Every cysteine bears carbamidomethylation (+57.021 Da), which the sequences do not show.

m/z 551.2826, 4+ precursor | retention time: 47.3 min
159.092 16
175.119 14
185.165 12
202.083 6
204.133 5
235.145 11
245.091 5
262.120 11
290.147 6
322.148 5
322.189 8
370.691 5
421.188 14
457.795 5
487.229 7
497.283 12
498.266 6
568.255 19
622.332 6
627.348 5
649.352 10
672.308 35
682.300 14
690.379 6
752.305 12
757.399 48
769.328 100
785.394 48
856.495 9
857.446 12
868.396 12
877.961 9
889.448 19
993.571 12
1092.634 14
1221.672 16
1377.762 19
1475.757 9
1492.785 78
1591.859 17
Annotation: y1 175.119, y7 856.495, y8 993.571, y8++ 497.283, y9 1092.634, y10 1221.672, y12 1377.762, y13 1492.785, y13+++ 498.266, y14 1591.859, y15++ 877.961, b2 262.120, y13-NH3 1475.757, b2-NH3 245.091, Imm-W 159.092
Putative peptide: FNWYVDGVEVHNAKTK[Acetyl]PR
Confidence: 50%
Also possible: FNWYVDGVEVHNAK[Acetyl]TKPR - 35%
The peaks do not settle the modification site.

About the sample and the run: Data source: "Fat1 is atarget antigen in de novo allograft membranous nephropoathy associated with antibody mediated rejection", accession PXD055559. The biological material was derived from Homo sapiens. Experimental condition: material: kidney allograft glomeruli (laser-microdissected, FFPE). enzyme=trypsin. The instrument used was Q Exactive.